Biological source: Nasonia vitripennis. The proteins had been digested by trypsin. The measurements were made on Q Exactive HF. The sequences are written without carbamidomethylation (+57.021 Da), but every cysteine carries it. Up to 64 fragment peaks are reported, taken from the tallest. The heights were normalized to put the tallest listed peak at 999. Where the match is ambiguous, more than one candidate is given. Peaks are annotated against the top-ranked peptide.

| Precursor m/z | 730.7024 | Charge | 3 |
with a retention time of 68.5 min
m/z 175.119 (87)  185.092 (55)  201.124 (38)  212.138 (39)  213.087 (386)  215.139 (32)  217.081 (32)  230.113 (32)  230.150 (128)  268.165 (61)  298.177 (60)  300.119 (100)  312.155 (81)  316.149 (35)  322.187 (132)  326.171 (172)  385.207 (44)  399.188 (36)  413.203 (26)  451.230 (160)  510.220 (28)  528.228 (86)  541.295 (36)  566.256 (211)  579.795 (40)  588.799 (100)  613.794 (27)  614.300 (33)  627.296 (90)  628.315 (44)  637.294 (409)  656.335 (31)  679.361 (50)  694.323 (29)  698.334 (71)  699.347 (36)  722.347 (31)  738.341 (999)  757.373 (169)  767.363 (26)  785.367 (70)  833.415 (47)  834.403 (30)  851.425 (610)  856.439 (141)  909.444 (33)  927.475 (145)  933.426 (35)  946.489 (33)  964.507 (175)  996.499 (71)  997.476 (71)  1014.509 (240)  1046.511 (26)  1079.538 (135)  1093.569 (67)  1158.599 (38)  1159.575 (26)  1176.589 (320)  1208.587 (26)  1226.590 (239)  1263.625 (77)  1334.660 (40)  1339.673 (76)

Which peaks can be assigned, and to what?
y1 +R	175.12
y2 +F	322.19
y3 +E	451.23
y4 +D	566.26
y5 +A	637.29
y6 +T	738.34
y7 +L	851.43
y8 +I	964.51
y9 +D	1079.54
y10 +P	1176.59
y10^2	588.80
y11 +S	1263.63
y12 +A	1334.66
b2 +TK	230.15
b5 +PDV	541.30
b7 +SE	757.37
b8 +V	856.44
b9 +A	927.48
b10 +S	1014.51
b12 +PD	1226.59
b12^2	613.79
b13 +I	1339.67
y7-18	833.42
y7-17	834.40
y10-18^2	579.80
b2-18	212.14
b10-18	996.50
b10-17	997.48
b12-18	1208.59
internal-SP	185.09
internal-PD	213.09
internal-LT	215.14
internal-SE	217.08
internal-SPD	300.12
internal-PDV	312.16
internal-VSE	316.15
internal-PDI	326.17
internal-PDVS	399.19
internal-SPDI	413.20
internal-PDVSE	528.23
internal-PDVSEV	627.30
b12^2+i	614.30

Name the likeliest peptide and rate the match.
TKPDVSEVASPDILTADEFR - 99%

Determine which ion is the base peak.
The peak at m/z 738.341 is the ion y6, which here means the last 6 residues (TADEFR), charge 1+.